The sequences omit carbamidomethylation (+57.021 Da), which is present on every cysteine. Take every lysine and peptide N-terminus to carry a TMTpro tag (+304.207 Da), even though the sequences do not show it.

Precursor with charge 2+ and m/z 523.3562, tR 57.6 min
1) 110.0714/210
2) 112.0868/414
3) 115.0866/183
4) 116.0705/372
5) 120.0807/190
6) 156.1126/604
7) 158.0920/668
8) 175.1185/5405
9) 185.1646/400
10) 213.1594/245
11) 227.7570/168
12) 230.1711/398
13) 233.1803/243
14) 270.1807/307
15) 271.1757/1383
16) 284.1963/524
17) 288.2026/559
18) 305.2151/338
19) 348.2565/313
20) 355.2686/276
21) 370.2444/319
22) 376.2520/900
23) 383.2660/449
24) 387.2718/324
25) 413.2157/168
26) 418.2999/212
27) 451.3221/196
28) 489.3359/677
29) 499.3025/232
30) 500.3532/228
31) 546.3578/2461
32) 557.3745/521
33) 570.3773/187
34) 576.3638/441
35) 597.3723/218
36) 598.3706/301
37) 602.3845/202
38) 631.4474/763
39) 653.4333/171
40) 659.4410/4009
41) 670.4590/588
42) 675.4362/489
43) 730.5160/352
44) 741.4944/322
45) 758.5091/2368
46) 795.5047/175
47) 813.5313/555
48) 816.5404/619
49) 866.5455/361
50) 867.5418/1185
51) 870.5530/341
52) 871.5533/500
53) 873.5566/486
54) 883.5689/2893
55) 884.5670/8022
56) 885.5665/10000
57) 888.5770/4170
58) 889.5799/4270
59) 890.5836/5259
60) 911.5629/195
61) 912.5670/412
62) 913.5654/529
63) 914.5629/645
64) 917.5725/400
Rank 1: ALGLVIR, almost certain
PTMs: only the fixed ones | Molecular formula: C42[13C]7H89N11[15N]2O11 | Calculated monoisotopic mass: 1044.6980 Da | Error: -0.2 ppm | Explained intensity: 34% | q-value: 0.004 | Protein: Stalled ribosome sensor GCN1 (GCN1, Q92616) | Species: Homo sapiens | Neutral mass: 1044.698 Da | Residues whose order the peaks leave open: none
Fragment assignments: imm R-NH3 112.09; y1-NH3 158.09; y1 175.12; internal GLV 270.18; y2-NH3 271.18; internal LGL 284.20; y2 288.20; intact tag 305.22; a1 348.26; y3-NH3 370.24; b1 376.25; internal LGLV 383.27; y3 387.27; b2 489.34; y4 500.35; b3 546.36; y5 557.37; a4 631.45; y6-NH3 653.43; b4 659.44; y6 670.46; a5 730.52; b5 758.51

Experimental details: This one is from Homo sapiens. Cell lysis in 8 M urea/EPPS, reduction (TCEP), alkylation (iodoacetamide), chloroform-methanol precipitation, Lys-C/trypsin digestion, TMTpro/TMTproD labelling with bridge channel, pooling, Sep-Pak desalting; Orbitrap Exploris 480 / Eclipse LC-MS/MS. Protein digestion was performed with trypsin. Fragmentation technique: HCD.